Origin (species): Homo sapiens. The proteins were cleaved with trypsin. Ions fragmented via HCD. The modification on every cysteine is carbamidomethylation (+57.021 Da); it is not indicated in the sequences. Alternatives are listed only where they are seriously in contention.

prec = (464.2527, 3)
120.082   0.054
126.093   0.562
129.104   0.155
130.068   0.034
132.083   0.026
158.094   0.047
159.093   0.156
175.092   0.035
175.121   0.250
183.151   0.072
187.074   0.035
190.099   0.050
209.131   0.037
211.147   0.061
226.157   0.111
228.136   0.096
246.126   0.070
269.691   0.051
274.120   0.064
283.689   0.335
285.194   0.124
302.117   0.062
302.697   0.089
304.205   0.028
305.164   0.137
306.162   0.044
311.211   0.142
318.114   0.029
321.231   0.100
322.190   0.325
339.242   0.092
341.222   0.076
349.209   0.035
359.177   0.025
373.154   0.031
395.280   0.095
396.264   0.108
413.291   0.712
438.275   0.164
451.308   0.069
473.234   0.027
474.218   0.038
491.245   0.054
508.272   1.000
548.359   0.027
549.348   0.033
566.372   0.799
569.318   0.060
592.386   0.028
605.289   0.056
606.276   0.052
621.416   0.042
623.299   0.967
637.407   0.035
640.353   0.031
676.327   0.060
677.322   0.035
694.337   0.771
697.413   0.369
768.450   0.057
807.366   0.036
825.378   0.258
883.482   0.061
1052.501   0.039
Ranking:
- KPLGK[Acetyl]MADWFR 0.99
Modified residues: acetylation on K5; Calculated monoisotopic mass: 1389.7227 Da; Precursor mass error: +9.7 ppm; Explained intensity: 81%; Stretches of unproven order: K1-P2
Fragment ions:
120.08 → F immonium
126.09 → K(ac)-NH3 immonium
158.09 → y1-NH3+
159.09 → W immonium
175.12 → y1+
183.15 → internal-PL-CO
187.07 → internal-AD
209.13 → b2-NH3+
211.15 → internal-PL
226.16 → b2+
228.14 → internal-GK[Acetyl]
246.13 → y3-NH3++
274.12 → internal-DW-CO
283.69 → b5++
302.12 → internal-DW
305.16 → y2-NH3+
318.11 → internal-MAD
321.23 → b3-H2O+
322.19 → y2+
339.24 → b3+
341.22 → internal-LGK[Acetyl]
349.21 → b6++
359.18 → internal-GK[Acetyl]M
373.15 → internal-ADW
396.26 → b4+
438.28 → internal-PLGK[Acetyl]
491.25 → y3-NH3+
508.27 → y3+
548.36 → b5-H2O+
549.35 → b5-NH3+
566.37 → b5+
569.32 → internal-PLGK[Acetyl]M
605.29 → y4-H2O+
606.28 → y4-NH3+
623.30 → y4+
640.35 → internal-PLGK[Acetyl]MA
676.33 → y5-H2O+
694.34 → y5+
697.41 → b6+
768.45 → b7+
807.37 → y6-H2O+
825.38 → y6+
883.48 → b8+
1052.50 → y8+